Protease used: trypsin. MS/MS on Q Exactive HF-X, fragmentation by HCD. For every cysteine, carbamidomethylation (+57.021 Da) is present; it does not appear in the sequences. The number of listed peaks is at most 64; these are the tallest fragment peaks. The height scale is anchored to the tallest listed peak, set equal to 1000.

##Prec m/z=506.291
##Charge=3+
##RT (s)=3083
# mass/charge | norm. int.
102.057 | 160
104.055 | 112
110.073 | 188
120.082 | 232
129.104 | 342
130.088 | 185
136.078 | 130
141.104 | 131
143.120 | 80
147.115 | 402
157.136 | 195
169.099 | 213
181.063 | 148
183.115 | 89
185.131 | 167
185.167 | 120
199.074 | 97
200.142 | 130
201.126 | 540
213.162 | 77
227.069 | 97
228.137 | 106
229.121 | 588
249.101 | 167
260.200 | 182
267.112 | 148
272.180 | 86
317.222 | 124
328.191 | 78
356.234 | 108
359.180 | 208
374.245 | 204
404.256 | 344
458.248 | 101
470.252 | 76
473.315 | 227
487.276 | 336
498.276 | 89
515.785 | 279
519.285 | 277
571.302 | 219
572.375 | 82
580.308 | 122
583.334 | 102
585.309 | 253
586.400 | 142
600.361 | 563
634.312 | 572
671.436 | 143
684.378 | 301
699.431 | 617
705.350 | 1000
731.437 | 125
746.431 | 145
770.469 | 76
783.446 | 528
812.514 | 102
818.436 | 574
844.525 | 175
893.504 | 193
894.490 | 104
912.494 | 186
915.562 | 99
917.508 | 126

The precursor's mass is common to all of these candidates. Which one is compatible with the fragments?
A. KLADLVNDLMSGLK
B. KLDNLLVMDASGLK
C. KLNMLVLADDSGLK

Answer: C, KLNMLVLADDSGLK. b and y ions that find a matching peak: 4 for A, 4 for B and 14 for C.

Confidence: 0.99
Explained peaks:
m/z 705.350: y7
m/z 699.431: b6
m/z 818.436: y8
m/z 634.312: y6
m/z 600.361: b5
m/z 147.115: y1
m/z 404.256: y4
m/z 129.104: y1-H2O
m/z 487.276: b4
m/z 519.285: y5
m/z 359.180: int LNM
m/z 157.136: int LA-CO
m/z 130.088: y1-NH3
m/z 260.200: y2
m/z 185.131: int LA
m/z 671.436: a6
m/z 200.142: int LN-CO
m/z 917.508: y9
m/z 317.222: y3
m/z 185.167: int LV-CO
m/z 104.055: imm M
m/z 356.234: b3
m/z 228.137: int LN
m/z 812.514: b7
m/z 583.334: b5-NH3
m/z 458.248: int NMLV
m/z 213.162: int LV
m/z 470.252: b4-NH3
Looks chimeric with: VEVVSFGFK, 2+, precursor 506.28. Ions: b2 229.121, b3 328.191, y4 498.276, y5 585.309, y6 684.378, y7 783.446, y8 912.494